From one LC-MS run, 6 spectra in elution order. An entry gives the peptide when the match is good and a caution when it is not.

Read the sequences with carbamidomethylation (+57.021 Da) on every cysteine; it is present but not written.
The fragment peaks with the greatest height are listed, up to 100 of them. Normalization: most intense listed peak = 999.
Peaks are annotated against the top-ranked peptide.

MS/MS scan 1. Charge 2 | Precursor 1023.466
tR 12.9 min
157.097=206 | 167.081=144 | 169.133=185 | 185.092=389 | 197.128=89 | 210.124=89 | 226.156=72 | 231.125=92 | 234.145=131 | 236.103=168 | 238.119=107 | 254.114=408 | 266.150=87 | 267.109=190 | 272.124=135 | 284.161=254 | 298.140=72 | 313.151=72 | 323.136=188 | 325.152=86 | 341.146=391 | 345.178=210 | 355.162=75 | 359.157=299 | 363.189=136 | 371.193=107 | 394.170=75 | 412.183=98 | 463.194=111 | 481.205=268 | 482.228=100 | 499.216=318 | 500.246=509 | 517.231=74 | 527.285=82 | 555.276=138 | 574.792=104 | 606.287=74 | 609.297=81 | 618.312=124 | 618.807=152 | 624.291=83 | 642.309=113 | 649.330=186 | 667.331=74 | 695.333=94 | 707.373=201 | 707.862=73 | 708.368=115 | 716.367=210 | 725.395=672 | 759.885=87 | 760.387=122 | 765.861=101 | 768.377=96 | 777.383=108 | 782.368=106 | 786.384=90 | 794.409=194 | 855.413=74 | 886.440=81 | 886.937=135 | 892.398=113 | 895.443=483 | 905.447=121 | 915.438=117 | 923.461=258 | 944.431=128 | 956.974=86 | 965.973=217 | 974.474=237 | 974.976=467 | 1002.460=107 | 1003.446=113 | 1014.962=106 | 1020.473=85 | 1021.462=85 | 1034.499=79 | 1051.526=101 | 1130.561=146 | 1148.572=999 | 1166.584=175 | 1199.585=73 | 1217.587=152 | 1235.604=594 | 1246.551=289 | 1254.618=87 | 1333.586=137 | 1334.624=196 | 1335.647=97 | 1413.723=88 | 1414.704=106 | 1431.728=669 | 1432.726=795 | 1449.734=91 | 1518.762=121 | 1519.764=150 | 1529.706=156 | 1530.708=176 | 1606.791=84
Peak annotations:
234.15	y2 +SK
363.19	y3 +E
500.25	y4 +H
725.40	y6 +PK
892.40	y7 +S(ph)
1246.55	y10 +PQE
1333.59	y11 +S
1529.71	y13 +PV
944.43	y17(2+)
517.23	b6
345.18	y3-H2O
708.37	y6-NH3
794.41	y7-H3PO4
923.46	y8-H3PO4
1051.53	y9-H3PO4
1148.57	y10-H3PO4
574.79	y10-H3PO4(2+)
1235.60	y11-H3PO4
618.31	y11-H3PO4(2+)
1431.73	y13-H3PO4
716.37	y13-H3PO4(2+)
1518.76	y14-H3PO4
759.89	y14-H3PO4(2+)
895.44	y17-H3PO4(2+)
238.12	b3-H2O
325.15	b4-H2O
412.18	b5-H2O
499.22	b6-H2O
695.33	b8-H2O
782.37	b9-H2O
974.47	p-H3PO4(2+)
1014.96	p-NH3(2+)
157.10	internal-PS-CO
167.08	internal-PS-H2O
169.13	internal-PV-CO
185.09	internal-PS
197.13	internal-PV
226.16	internal-PK
254.11	internal-PSS-H2O
266.15	internal-SPV-H2O
267.11	internal-HE
272.12	internal-PSS
284.16	internal-SPV
313.15	internal-SPQ
355.16	internal-PQE
359.16	internal-PSSS
371.19	internal-SSPV
555.28	internal-PSSSPV
760.39	y14-H3PO4(2+) 13C
974.98	p-H3PO4(2+) 13C
1432.73	y13-H3PO4 13C
1519.76	y14-H3PO4 13C
1530.71	y13 13C
Call: GTPSSSPVSPQES(ph)PKHESK
Probability: 99%
Monoisotopic mass: 2044.9103 Da
Intensity explained: 69%
Observed mass: 2044.917 Da

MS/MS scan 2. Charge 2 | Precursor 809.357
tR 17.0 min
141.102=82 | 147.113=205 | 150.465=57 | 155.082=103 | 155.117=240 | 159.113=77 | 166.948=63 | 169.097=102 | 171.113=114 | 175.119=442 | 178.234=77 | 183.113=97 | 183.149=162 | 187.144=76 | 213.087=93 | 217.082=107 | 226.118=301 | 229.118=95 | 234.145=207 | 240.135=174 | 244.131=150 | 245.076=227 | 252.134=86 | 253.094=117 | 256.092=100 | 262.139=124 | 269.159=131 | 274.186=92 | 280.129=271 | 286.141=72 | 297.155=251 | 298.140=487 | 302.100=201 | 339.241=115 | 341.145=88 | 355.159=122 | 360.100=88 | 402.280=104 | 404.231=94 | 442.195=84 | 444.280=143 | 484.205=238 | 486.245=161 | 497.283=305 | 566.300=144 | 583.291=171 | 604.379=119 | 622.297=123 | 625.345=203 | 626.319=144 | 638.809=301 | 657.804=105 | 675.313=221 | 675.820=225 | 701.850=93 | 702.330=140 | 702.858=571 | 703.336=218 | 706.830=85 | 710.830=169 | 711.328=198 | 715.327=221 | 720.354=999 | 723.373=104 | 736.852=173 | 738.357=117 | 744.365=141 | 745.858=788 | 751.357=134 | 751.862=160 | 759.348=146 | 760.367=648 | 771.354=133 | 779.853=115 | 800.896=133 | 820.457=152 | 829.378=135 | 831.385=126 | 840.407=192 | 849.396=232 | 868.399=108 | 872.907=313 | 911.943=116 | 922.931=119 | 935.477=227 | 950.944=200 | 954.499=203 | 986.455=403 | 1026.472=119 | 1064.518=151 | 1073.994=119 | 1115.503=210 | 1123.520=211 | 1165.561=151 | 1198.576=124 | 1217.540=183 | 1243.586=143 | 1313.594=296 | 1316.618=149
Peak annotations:
147.11	y1 +K
234.15	y2 +S
604.38	y5 +RIT
820.46	y7 +TD
935.48	y8 +D
1064.52	y9 +E
1165.56	y10 +T
583.29	y10(2+)
171.11	b2 +VA
675.31	y12-H3PO4(2+)
710.83	y13-H3PO4(2+)
240.14	b3-H3PO4
355.16	b4-H3PO4
760.37	p-H3PO4(2+)
675.82	y12-H3PO4(2+) 13C
711.33	y13-H3PO4(2+) 13C
Call: VAS(ph)DTEDTDRITSK
Probability: 99%
Monoisotopic mass: 1616.6931 Da
Intensity explained: 18%
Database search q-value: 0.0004
Observed mass: 1616.699 Da

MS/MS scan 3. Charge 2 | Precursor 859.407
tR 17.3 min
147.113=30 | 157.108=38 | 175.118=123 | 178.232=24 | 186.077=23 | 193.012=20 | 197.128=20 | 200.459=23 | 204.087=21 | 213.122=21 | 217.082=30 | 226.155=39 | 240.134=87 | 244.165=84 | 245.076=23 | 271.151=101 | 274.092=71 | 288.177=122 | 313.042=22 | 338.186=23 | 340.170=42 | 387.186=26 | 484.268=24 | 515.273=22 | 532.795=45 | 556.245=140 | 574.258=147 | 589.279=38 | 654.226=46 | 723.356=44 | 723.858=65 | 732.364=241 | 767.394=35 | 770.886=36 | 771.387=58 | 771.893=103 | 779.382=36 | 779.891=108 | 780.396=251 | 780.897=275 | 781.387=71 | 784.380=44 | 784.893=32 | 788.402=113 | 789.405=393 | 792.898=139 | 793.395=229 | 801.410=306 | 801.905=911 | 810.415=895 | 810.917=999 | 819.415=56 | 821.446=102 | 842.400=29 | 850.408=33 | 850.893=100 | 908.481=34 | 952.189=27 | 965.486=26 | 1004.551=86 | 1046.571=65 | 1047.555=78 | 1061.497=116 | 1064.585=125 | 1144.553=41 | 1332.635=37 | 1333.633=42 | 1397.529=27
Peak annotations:
175.12	y1 +R
338.19	y2 +Y
821.45	y7
1064.59	y9 +SR
532.80	y9(2+)
271.15	b2 +RN
654.23	b5 +S(ph)TD
157.11	y1-H2O
1046.57	y9-H2O
1047.56	y9-NH3
732.36	y13-H3PO4(2+)
340.17	b3-H3PO4
556.25	b5-H3PO4
723.36	b13-H3PO4(2+)
810.42	p-H3PO4(2+)
850.41	p-H2O(2+)
850.89	p-NH3(2+)
723.86	b13-H3PO4(2+) 13C
810.92	p-H3PO4(2+) 13C
Call: RNS(ph)TDSRPVSVTYR
Probability: 90%
Alternatives: RNST(ph)DSRPVSVTYR - 10%
Monoisotopic mass: 1716.7945 Da
Intensity explained: 42%
Observed mass: 1716.799 Da

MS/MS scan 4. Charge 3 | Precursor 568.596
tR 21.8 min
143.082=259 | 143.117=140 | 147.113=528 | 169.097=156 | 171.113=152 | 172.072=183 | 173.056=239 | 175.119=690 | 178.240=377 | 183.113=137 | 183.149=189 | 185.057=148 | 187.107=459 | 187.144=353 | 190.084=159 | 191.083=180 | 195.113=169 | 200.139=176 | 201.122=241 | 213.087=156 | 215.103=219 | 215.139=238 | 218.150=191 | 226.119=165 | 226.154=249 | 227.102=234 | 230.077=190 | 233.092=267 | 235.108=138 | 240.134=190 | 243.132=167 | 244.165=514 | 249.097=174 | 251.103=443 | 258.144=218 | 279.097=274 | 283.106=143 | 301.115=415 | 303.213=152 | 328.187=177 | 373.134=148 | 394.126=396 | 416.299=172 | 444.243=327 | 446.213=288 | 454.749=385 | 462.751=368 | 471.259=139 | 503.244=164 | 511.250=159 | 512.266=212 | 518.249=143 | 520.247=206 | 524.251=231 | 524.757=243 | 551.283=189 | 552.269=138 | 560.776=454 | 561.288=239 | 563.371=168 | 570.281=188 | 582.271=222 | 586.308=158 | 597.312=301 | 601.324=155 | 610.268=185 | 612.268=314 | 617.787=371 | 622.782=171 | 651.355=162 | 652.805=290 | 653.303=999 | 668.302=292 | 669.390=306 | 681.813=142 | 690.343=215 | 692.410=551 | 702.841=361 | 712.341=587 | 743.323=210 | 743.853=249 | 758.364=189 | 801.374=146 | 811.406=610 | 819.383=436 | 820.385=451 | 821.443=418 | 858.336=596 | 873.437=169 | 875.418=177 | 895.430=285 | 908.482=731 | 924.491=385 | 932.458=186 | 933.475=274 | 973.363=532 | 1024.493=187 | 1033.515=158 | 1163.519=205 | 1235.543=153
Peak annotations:
147.11	y1 +K
561.29	y4 +ERE
690.34	y5 +E
819.38	y6 +E
932.46	y7 +L
524.25	y8(2+) +D
652.81	y11(2+) +AAD
173.06	b2 +DG
301.12	b3 +Q
258.14	y2-H2O
801.37	y6-H2O
283.11	b3-H2O
524.76	y8(2+) 13C
820.39	y6 13C
Call: DGQVAADDLEEEREK
Probability: 90%
Monoisotopic mass: 1702.7646 Da
Intensity explained: 15%
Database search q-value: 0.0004
Observed mass: 1702.766 Da

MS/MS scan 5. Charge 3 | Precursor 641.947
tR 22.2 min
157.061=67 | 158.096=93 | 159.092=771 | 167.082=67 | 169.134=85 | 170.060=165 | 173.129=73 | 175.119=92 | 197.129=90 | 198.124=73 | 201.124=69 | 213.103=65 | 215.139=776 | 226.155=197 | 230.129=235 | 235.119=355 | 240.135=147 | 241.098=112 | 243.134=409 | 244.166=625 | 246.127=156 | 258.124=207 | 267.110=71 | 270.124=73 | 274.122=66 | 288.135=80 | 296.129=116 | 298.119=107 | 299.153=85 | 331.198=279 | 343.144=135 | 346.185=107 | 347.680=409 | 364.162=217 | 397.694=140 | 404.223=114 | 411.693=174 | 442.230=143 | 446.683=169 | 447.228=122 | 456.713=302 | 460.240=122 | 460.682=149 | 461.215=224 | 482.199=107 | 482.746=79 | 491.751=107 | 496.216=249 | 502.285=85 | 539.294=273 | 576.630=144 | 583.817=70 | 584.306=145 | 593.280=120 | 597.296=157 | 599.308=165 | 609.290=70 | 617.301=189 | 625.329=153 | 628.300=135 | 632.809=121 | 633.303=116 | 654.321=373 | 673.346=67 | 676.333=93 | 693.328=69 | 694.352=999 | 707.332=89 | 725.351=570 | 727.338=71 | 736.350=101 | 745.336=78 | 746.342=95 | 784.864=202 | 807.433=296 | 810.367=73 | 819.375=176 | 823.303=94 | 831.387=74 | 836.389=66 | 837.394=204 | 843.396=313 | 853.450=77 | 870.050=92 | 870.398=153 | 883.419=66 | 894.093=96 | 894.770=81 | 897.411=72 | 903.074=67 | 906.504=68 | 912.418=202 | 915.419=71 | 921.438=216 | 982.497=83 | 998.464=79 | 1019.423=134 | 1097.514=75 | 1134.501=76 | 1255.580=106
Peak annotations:
331.20	y3 +PSK
460.24	y4 +E
597.30	y5 +H
299.15	y5(2+)
694.35	y6 +P
347.68	y6(2+)
807.43	y7 +L
404.22	y7(2+)
906.50	y8 +V
502.29	y9(2+) +P
241.10	b4(2+)
442.23	y4-H2O
673.35	y13-H3PO4(2+)
823.30	b8-H3PO4
460.68	b9-H3PO4(2+)
1019.42	b10-H3PO4
609.29	p-H3PO4(3+)
364.16	internal-PHE
461.22	internal-PHEP
Call: ANS(ph)KSEGS(ph)PVLPHEPSK
Probability: 55%
Alternatives: ANS(ph)KS(ph)EGSPVLPHEPSK - 25%; ANSKS(ph)EGS(ph)PVLPHEPSK - 15%
Observed mass: 1922.819 Da

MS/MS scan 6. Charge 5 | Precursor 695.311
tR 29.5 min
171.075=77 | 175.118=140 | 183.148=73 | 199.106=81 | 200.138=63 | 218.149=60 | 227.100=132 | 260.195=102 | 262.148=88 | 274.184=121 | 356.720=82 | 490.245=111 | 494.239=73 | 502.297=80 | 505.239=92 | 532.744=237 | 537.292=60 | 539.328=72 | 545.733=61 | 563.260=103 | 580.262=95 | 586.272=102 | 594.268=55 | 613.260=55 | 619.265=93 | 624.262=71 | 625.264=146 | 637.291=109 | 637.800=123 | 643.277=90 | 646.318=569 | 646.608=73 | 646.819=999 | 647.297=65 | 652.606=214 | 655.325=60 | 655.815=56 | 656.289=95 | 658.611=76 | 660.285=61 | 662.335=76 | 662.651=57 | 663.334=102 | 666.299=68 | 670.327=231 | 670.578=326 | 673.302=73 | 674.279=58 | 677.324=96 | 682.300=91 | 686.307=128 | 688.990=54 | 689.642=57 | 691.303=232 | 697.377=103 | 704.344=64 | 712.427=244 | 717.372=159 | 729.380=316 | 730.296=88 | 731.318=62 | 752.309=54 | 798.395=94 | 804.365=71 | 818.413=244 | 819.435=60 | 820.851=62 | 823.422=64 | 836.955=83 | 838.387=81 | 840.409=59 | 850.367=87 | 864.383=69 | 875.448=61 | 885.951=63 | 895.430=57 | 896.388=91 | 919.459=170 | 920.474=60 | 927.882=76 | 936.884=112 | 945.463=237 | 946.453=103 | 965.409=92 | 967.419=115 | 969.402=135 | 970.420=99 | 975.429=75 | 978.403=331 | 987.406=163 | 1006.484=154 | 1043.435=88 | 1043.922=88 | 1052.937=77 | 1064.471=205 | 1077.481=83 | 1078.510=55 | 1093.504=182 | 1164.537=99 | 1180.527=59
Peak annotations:
260.20	y2 +LK
490.25	y4 +DD
717.37	y6 +NI
818.41	y7 +T
919.46	y8 +T
1006.48	y9 +S
660.29	b5
975.43	b8 +SDL
545.73	b9(2+) +D
936.88	b17(2+)
987.41	b18(2+) +T
658.61	b18(3+)
1052.94	b19(2+) +M
730.30	b6-NH3
752.31	b13-NH3(2+)
820.85	b14-NH3(2+)
927.88	b17-H2O(2+)
978.40	b18-H2O(2+)
1043.92	b19-H2O(2+)
Call: EQHQHSDLDSNQTHSAGTMTSSSSTTNIDDLK
Probability: 90%
Monoisotopic mass: 3471.5081 Da
Intensity explained: 19%
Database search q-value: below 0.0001
Observed mass: 3471.519 Da

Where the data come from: The origin of the sample is Mus musculus. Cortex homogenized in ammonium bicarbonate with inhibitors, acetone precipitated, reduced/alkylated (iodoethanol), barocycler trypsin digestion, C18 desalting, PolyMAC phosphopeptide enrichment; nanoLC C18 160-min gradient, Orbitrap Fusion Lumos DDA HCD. The sample: strain: C57; material: sensorimotor cortex homogenate; treatment: alpha-synuclein preformed fibrils; time: 3 months post-injection; extract: phosphopeptide enrichment (PolyMAC). The enzyme used for digestion was trypsin. Acquisition: HCD on Orbitrap Fusion Lumos.